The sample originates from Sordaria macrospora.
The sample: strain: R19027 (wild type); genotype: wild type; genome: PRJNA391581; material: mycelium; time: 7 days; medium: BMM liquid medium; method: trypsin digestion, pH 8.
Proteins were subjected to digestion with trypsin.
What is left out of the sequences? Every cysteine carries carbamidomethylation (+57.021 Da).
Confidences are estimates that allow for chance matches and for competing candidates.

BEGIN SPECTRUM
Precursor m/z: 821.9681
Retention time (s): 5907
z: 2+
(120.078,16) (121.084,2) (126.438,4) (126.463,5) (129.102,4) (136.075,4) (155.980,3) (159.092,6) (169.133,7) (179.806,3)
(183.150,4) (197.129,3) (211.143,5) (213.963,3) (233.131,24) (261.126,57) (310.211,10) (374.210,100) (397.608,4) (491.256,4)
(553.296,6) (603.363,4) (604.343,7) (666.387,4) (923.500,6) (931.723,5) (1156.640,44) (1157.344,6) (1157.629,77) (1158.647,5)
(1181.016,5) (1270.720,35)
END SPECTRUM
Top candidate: M[Oxidation]LILPIVQDIWASK
Probability: 0.90
Error: +3.2 ppm
Backbone bonds with an ion: 5 of 13
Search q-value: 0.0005
Species: Sordaria macrospora
Order taken from the database: M1-L2, P5-D9, W11-K14
Peak identities:
- y4, 491.256
- y5, 604.343
- y10, 1156.640
- b2, 261.126
- b3, 374.210
- y1-H2O, 129.102
- b2-CH4SO, 197.129
- b3-CH4SO, 310.211
- a2, 233.131
- internal LP-CO, 183.150
- internal LP, 211.143
- internal PIVQD, 553.296
- W immonium, 159.092